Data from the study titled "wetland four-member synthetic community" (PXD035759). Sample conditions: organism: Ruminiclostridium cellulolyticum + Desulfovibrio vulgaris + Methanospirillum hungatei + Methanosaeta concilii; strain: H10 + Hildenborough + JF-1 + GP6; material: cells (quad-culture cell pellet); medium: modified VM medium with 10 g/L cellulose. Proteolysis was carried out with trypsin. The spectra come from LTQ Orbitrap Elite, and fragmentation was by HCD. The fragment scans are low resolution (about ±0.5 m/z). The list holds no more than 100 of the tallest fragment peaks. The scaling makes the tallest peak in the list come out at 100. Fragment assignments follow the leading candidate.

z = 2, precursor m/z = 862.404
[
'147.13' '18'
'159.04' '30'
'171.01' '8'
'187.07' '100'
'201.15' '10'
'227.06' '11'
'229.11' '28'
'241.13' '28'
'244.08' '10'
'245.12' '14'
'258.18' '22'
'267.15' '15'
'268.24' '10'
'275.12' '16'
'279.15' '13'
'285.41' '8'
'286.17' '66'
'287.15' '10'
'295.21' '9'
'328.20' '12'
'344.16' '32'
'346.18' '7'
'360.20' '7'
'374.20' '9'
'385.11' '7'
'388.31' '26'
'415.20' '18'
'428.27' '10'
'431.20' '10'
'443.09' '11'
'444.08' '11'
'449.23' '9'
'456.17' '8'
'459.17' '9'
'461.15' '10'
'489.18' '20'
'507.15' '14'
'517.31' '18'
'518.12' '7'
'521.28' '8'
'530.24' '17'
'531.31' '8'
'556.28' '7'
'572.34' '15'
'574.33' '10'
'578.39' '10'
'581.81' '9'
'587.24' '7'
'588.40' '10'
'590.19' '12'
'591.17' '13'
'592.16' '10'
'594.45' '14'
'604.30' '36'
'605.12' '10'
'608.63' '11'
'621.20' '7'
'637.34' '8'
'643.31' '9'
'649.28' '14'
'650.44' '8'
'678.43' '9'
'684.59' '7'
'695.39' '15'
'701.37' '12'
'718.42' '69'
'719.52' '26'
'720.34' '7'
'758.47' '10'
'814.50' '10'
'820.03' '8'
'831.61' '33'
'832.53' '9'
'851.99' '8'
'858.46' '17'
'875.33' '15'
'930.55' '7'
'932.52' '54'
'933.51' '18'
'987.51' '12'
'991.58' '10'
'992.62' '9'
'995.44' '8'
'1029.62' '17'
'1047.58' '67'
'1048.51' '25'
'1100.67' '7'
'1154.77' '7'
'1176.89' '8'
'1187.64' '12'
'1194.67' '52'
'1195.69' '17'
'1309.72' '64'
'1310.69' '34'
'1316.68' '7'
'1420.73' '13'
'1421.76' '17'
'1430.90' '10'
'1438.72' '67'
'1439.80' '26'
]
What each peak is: 147.13 is y1 +K; 275.12 is y2 +Q; 388.31 is y3 +L; 517.31 is y4 +E; 604.30 is y5 +S; 718.42 is y6 +N; 831.61 is y7 +I; 932.52 is y8 +T; 1047.58 is y9 +D; 1194.67 is y10 +F; 1309.72 is y11 +D; 1438.72 is y12 +E; 187.07 is b2 +DA; 286.17 is b3 +V; 415.20 is b4 +E; 530.24 is b5 +D; 587.24 is y5-NH3; 701.37 is y6-NH3; 814.50 is y7-NH3; 1420.73 is y12-H2O; 875.33 is b8-H2O; 159.04 is a2; 649.28 is a6; 258.18 is a3 or y2-NH3; 518.12 is y4 iso1; 531.31 is b5 iso1; 605.12 is y5 iso1; 719.52 is y6 iso1; 832.53 is y7 iso1; 933.51 is y8 iso1; 1048.51 is y9 iso1; 1195.69 is y10 iso1; 1310.69 is y11 iso1; 1439.80 is y12 iso1
Plausible peptides:
- DAVEDFDTINSELQK [0.99]
Elemental formula: C73H114N18O30; Matched intensity: 58%; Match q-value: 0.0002; Protein match: GTPase Obg (obg, B8I179); Residues: 253-267; Organism: Ruminiclostridium cellulolyticum; Precursor neutral mass: 1722.793 Da; Stretches of unproven order: D1-A2